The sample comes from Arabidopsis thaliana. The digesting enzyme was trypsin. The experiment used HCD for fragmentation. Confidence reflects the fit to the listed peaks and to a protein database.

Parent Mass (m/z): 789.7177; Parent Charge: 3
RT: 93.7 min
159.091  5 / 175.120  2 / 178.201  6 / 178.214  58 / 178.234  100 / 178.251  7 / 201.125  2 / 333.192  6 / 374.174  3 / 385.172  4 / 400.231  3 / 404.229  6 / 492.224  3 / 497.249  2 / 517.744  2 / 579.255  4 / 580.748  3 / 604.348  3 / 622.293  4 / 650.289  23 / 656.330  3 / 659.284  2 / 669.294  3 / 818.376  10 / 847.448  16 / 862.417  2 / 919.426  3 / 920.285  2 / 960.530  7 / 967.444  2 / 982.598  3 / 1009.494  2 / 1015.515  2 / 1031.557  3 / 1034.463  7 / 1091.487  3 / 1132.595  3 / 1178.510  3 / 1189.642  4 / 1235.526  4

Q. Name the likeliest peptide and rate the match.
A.
* GRYDSAPATDGSGTALGWTVAWK (secure, 99%)

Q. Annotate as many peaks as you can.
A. y2+ = 333.192, y3+ = 404.229, y5+ = 604.348, y7+ = 847.448, y8+ = 960.530, y9+ = 1031.557, y10+ = 1132.595, y11+ = 1189.642, b4+ = 492.224, b5+ = 579.255, b6+ = 650.289, b7++ = 374.174, b8+ = 818.376, b9+ = 919.426, b10+ = 1034.463, b11+ = 1091.487, b12+ = 1178.510, b13+ = 1235.526, b12-H2O++ = 580.748, a6+ = 622.293, internal PATD = 385.172, imm W = 159.091

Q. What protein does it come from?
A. Streptavidin (P22629, Streptomyces avidinii), residues 82 to 104.

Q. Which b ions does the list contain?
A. b4, b5, b6, b7, b8, b9, b10, b11, b12 and b13.